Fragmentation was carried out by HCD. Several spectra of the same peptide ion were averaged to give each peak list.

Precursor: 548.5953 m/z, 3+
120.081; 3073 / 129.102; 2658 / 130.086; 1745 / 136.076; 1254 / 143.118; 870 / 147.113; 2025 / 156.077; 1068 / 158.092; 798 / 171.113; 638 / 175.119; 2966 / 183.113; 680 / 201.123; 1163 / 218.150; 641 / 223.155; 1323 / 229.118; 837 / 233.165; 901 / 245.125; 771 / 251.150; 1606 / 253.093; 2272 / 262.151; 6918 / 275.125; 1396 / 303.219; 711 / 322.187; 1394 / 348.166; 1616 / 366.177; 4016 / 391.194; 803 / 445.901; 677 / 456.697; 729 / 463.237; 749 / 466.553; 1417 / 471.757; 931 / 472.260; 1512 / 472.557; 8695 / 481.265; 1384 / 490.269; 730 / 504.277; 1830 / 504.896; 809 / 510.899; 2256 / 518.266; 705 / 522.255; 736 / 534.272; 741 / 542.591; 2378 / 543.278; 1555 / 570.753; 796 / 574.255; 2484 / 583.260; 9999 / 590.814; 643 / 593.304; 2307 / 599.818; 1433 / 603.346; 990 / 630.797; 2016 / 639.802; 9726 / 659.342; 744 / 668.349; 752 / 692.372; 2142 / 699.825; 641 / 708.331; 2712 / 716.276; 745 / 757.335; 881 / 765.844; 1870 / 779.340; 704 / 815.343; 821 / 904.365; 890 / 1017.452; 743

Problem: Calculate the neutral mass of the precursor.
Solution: 1642.764 Da, obtained as 3 × (m/z − 1.00728).

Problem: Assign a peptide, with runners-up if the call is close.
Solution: HHYYDVHVAAEFR
Est. probability: 0.99

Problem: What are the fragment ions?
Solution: 120.08 = F immonium, 136.08 = Y immonium, 158.09 = y1-NH3, 175.12 = y1, 275.13 = b2, 322.19 = y2, 542.59 = precursor-H2O+++, 593.30 = y5, 692.37 = y6, 716.28 = b5, 815.34 = b6

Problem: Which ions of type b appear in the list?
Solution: b2, b5 and b6.

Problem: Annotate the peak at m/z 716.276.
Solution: What appears at m/z 716.276 is b5, namely the first 5 residues (HHYYD), charge 1+.